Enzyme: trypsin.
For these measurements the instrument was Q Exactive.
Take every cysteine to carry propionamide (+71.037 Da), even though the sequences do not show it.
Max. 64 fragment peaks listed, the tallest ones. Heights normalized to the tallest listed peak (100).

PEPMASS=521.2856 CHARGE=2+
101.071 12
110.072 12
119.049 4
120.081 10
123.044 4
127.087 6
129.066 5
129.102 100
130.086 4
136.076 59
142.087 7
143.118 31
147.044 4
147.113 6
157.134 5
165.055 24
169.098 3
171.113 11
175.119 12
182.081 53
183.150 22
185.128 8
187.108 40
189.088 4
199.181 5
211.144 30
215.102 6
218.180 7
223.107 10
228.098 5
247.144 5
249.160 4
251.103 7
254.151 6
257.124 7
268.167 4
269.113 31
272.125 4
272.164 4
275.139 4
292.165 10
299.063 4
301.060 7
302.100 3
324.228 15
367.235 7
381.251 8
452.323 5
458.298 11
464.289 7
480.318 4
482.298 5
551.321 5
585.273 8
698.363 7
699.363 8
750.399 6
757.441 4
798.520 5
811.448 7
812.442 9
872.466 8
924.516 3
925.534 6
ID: YKPLLGTSY, less likely, 30%; alternatively something else, more likely than not, 70%
Peak labels:
  136.08 Imm-Y
  182.08 y1
  251.10 y2-18
  269.11 y2
  275.14 b2-17
  292.17 b2
  324.23 int(PLL)
  381.25 int(PLLG)
  452.32 int(KPLL)
  482.30 int(PLLGT)
  750.40 y7